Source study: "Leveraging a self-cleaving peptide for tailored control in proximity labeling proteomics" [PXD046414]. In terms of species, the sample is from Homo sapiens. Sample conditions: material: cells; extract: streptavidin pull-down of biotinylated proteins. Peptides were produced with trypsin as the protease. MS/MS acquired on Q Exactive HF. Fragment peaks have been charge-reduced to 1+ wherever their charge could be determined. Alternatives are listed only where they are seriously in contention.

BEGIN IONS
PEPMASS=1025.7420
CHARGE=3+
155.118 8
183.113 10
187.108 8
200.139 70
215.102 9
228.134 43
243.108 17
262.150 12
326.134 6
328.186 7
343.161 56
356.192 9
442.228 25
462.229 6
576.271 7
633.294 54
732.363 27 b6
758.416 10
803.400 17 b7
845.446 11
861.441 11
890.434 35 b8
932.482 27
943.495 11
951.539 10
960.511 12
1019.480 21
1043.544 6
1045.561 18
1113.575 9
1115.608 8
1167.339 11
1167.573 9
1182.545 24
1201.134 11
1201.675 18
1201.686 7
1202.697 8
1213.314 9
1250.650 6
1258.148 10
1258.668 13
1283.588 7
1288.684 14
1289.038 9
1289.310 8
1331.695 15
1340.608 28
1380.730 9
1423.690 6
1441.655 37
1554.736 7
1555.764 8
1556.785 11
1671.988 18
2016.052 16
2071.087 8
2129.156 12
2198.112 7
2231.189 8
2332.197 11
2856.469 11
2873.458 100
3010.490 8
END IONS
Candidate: M(+15.99)LETIQASDDNDTEATM(+15.99)ADGGAEEEEDR (low, 60%)